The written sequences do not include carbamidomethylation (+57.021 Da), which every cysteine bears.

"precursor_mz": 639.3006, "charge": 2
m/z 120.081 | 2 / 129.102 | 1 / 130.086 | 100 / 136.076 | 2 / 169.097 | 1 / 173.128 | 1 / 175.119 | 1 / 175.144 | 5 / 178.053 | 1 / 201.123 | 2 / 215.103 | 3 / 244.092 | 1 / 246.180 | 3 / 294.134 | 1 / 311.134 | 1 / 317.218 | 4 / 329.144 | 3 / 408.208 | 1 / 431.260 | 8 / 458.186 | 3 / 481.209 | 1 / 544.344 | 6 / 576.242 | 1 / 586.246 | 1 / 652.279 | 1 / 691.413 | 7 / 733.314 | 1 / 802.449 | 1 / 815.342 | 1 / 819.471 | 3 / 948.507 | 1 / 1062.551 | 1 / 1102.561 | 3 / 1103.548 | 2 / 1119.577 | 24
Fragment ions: [(408.208, "y4"), (652.279, "y6"), (815.342, "y7"), (201.123, "b2"), (129.102, "y1-H2O"), (130.086, "y1-NH3"), (173.128, "a2"), (136.076, "immonium Y")]
Candidates: {"ISVYYN[Deamidated]ESSSK": "50%"}
Observed mass: 1276.587 Da

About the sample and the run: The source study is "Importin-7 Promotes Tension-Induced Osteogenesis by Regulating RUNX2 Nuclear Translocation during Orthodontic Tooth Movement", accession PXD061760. The biological material was derived from Rattus norvegicus. Conditions of this sample: material: bone marrow mesenchymal stem cells (lysate); pull-down: IgG control; extract: immunoprecipitate. Digest: trypsin. The instrument in this experiment was Q Exactive. Processing: isotope clusters collapsed and converted to charge 1; other peaks left as measured.